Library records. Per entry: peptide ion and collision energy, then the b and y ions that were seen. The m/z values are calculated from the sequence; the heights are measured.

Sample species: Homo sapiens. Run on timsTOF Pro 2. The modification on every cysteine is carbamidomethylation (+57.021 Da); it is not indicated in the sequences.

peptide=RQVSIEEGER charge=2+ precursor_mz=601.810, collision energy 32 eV
[1028.501,62] = b(9)
[918.453,35] = y(8)
[842.437,40] = b(7)
[732.352,72] = y(6)
[713.394,89] = b(6)
[584.352,34] = b(5)
[384.235,100] = b(3)

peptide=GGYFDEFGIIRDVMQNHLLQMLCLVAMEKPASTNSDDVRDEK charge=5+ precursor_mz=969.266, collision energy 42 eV
[1500.733,10] = y(26)++
[1426.190,78] = b(24)++
[1370.638,100] = b(12)
[1255.090,73] = y(22)++
[996.471,93] = y(18)++
[986.425,23] = b(9)
[946.936,78] = y(17)++
[876.406,36] = y(7)
[589.768,98] = y(10)++

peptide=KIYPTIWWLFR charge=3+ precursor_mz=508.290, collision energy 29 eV
[1088.593,20] = b(8)
[1021.562,18] = y(7)
[920.514,25] = y(6)
[902.513,22] = b(7)
[807.430,26] = y(5)
[716.434,30] = b(6)
[621.351,73] = y(4)
[603.350,100] = b(5)
[559.811,3] = y(8)++
[435.271,35] = y(3)
[405.250,21] = b(3)
[322.187,32] = y(2)

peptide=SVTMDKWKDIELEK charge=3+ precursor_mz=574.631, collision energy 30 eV
[1060.567,33] = y(8)
[874.488,18] = y(7)
[817.927,26] = y(13)++
[768.392,100] = y(12)++
[746.393,27] = y(6)
[717.869,31] = y(11)++
[652.348,33] = y(10)++
[631.366,17] = y(5)
[594.835,36] = y(9)++
[518.282,24] = y(4)
[389.239,16] = y(3)
[288.155,35] = b(3)

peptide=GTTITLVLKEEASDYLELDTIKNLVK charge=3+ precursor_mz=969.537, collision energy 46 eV
[1650.895,27] = y(14)
[1458.769,39] = b(14)
[1448.836,47] = y(12)
[1380.750,52] = b(25)++
[1343.742,47] = b(13)
[1331.215,75] = b(24)++
[1285.773,95] = y(11)
[1267.702,81] = y(22)++
[1217.178,84] = y(21)++
[1172.688,71] = y(10)
[1160.636,61] = y(20)++
[1153.604,74] = b(21)++
[1111.102,55] = y(19)++
[1056.630,58] = b(10)
[1054.560,70] = y(18)++
[1043.646,65] = y(9)
[932.483,97] = b(17)++
[930.562,42] = y(8)
[861.470,58] = y(15)++
[825.951,93] = y(14)++
[815.535,19] = y(7)
[729.888,51] = b(14)++
[714.487,62] = y(6)
[686.408,80] = b(7)
[628.858,99] = b(12)++
[601.403,66] = y(5)
[587.340,54] = b(6)
[522.327,100] = y(9)++
[474.256,65] = b(5)
[473.308,59] = y(4)

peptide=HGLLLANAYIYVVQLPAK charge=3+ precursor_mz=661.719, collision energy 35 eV
[1229.668,22] = b(11)
[1193.693,50] = y(10)
[1066.604,48] = b(10)
[1030.630,34] = y(9)
[953.520,25] = b(9)
[917.545,41] = y(8)
[790.457,24] = b(8)
[754.482,52] = y(7)
[719.420,91] = b(7)
[655.414,65] = y(6)
[605.377,51] = b(6)
[556.345,15] = y(5)
[534.340,36] = b(5)
[533.806,100] = b(10)++
[428.287,41] = y(4)
[421.256,40] = b(4)